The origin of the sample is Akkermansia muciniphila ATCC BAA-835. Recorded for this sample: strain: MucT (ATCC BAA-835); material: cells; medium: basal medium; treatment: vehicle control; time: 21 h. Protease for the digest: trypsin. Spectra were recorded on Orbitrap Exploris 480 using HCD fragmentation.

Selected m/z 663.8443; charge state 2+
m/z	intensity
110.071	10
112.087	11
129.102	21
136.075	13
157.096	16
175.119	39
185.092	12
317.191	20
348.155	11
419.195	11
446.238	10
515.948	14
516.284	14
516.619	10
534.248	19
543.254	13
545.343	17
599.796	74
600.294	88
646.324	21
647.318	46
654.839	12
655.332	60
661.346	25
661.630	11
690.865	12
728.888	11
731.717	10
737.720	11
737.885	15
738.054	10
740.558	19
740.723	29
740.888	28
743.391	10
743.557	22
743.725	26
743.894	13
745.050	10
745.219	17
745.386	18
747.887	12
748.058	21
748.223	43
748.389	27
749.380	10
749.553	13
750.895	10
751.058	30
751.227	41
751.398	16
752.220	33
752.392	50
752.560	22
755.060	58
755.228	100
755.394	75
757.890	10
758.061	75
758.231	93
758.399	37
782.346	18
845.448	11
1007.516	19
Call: YRGEFEERLK - probable, 90%
Intensity explained: 11%
Bond coverage: 3 of 9
Organism: Akkermansia muciniphila
Residues the ladder does not order: Y1-R2, G3-E6, E7-R8, L9-K10
Identified fragments: 545.343: y(4) | 1007.516: y(8) | 782.346: b(6) | 534.248: b(8)²⁺ | 129.102: y(1)-H2O | 654.839: precursor-H2O²⁺ | 655.332: precursor-NH3²⁺ | 112.087: imm(R-NH3) | 136.075: imm(Y)